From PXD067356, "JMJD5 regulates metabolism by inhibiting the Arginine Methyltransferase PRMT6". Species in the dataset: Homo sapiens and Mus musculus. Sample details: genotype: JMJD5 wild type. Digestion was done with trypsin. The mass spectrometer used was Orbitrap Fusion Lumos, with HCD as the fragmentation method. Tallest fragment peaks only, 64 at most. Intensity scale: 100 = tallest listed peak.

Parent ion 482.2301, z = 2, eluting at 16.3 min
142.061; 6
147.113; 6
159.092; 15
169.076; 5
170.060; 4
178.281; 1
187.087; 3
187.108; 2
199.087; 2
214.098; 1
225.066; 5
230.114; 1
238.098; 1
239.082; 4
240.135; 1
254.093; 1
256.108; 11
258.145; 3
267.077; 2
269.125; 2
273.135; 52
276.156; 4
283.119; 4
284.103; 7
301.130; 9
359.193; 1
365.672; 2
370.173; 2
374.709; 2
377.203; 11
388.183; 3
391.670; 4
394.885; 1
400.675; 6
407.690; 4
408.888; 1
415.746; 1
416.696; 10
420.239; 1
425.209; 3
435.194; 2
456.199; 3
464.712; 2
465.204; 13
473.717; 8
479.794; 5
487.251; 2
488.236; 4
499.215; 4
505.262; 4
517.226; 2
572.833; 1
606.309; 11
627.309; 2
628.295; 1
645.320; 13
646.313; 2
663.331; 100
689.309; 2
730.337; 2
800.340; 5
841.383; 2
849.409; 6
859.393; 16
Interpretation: NWGTQTEK, probability 99%
PTMs: none
Monoisotopic mass: 962.4458 Da
Error: -0.1 ppm
Cleavages seen: 7 of 7
Protein: M-phase phosphoprotein 9 (MPHOSPH9, Q99550)
Precursor neutral mass: 962.446 Da
Marked peaks: 147.11 y1, 159.09 W immonium, 230.11 internal TQ, 258.15 y2-H2O, 273.14 a2, 276.16 y2, 283.12 b2-H2O, 284.10 b2-NH3, 301.13 b2, 359.19 y3-H2O, 377.20 y3, 388.18 internal GTQT, 416.70 y7-NH3 2+, 425.21 y7 2+, 473.72 precursor-NH3 2+, 487.25 y4-H2O, 488.24 y4-NH3, 505.26 y4, 606.31 y5, 645.32 y6-H2O, 663.33 y6, 849.41 y7